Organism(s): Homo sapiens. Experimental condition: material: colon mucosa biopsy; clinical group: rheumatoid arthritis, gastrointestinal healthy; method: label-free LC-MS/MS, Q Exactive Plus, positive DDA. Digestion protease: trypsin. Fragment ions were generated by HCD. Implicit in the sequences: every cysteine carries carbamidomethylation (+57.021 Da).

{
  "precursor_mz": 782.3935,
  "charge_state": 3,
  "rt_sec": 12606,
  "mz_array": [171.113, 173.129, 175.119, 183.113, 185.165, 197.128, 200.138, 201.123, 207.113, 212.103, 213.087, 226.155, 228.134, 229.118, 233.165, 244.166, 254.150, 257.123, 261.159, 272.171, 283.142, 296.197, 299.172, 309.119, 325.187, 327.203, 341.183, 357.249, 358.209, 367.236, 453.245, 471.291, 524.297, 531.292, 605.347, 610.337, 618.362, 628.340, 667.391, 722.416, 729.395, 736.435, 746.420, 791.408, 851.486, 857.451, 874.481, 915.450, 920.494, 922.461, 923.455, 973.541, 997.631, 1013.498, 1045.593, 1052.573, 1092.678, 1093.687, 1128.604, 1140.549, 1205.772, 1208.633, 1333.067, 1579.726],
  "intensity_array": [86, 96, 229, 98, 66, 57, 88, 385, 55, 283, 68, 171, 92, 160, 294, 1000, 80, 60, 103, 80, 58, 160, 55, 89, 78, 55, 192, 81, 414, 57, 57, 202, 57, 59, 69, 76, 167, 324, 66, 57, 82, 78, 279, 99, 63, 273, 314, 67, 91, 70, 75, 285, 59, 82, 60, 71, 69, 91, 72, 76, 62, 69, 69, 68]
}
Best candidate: IFSGPSSEQFGYAVQQFINPK at M+1
Conf.: 90%
Modifications: none | Formula: C109H158N26O32 | Backbone bonds with an ion: 8 of 20 | Protein: Integrin alpha-2 (ITGA2, P17301) | Residues: 39-59 | Species: Homo sapiens | Measured neutral mass: 2344.159 Da (M+1 peak) | Stretches of unproven order: I1-F2, S3-A13, P20-K21
What each peak is: internal-AV (171.11), internal-VQ-CO (200.14), internal-NP (212.10), y2-H2O (226.16), internal-VQ (228.13), a2 (233.17), y2 (244.17), internal-QQ (257.12), b2 (261.16), internal-AVQ (299.17), internal-INP (325.19), y3-NH3 (341.18), y3 (358.21), y4 (471.29), y5 (618.36), y6-NH3 (729.40), y6 (746.42), y7-NH3 (857.45), y7 (874.48), y8 (973.54)